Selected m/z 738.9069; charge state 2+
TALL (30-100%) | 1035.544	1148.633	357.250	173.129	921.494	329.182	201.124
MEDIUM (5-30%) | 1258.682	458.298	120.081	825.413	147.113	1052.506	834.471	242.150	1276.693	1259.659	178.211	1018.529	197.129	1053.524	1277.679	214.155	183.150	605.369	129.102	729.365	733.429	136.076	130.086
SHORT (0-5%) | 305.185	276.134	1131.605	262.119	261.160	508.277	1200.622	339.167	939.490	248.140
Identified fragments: 147.113 -> y1 +K, 357.250 -> y3 +PL, 458.298 -> y4 +T, 605.369 -> y5 +F, 733.429 -> y6 +Q, 834.471 -> y7 +T, 921.494 -> y8 +S, 1035.544 -> y9 +N, 1148.633 -> y10 +L, 1276.693 -> y11 +Q, 201.124 -> b2 +SL, 329.182 -> b3 +Q, 129.102 -> y1-H2O, 130.086 -> y1-NH3, 1018.529 -> y9-NH3, 1131.605 -> y10-NH3, 1258.682 -> y11-H2O, 1259.659 -> y11-NH3, 173.129 -> a2, 214.155 -> internal LQ-CO, 242.150 -> internal LQ, 248.140 -> internal QF-CO, 276.134 -> internal QF, 120.081 -> F immonium
Likeliest peptide: SLQLNSTQFTPLK (firm)
Mods: none | Theoretical neutral mass: 1475.7984 Da | Matched intensity: 84% | Backbone bonds with an ion: 10 of 12 | From protein: Nuclear pore complex protein (LOC113505821, A0A7E5WVA0) | Protein's organism: Trichoplusia ni

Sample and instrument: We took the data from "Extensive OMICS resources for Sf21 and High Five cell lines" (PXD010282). Species listed for the study: Spodoptera frugiperda and Trichoplusia ni. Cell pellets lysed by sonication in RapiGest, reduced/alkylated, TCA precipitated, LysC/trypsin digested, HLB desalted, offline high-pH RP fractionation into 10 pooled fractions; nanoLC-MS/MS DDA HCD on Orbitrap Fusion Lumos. Recorded for this sample: strain: High Five; material: cells; extract: tryptic peptides, high pH reversed-phase prefractionated; method: MaxQuant Andromeda peak list, HCD FTMS. The digesting enzyme was trypsin. Multiply charged fragments may be listed at their singly charged m/z, since the data were charge-deconvoluted.